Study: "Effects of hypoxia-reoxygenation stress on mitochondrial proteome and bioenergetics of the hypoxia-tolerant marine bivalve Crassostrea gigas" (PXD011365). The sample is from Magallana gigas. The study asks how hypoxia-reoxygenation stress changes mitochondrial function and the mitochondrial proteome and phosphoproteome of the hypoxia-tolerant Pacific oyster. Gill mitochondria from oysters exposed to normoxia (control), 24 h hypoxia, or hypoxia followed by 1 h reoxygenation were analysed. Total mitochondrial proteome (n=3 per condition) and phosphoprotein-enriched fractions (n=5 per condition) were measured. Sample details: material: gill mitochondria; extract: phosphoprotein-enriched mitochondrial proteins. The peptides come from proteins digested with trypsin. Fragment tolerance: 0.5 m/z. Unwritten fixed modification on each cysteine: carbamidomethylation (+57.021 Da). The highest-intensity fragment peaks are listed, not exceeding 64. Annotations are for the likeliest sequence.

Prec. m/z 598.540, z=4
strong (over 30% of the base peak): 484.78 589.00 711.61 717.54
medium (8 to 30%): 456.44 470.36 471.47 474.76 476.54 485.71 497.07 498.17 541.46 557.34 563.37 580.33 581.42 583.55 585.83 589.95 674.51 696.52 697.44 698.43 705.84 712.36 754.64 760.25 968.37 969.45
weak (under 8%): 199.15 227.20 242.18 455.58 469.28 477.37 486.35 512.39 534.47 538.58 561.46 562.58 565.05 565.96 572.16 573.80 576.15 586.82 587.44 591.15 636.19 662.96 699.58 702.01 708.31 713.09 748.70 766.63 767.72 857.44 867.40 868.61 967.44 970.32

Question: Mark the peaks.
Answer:
  662.96 y11^2+
  711.61 y12^2+
  474.76 y12^3+
  674.51 y17^3+
  760.25 y19^3+
  242.18 b2
  486.35 b4
  857.44 b7
  717.54 y18^3+ or b13-18^2+

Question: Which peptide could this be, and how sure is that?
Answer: IQEDENKLPTGPEMEEFKEK [secure]

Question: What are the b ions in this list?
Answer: b2, b4 and b7.

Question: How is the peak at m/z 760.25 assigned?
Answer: m/z 760.25 is due to y19^3+, that is, the last 19 residues (QEDENKLPTGPEMEEFKEK), charge 3+.

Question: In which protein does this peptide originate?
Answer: DFDF domain-containing protein (A0A8W8J5Z8), residues 862 to 881; it is shared, with other genes numbering 1.

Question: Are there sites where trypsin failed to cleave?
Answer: 2 missed: after K7 and K18.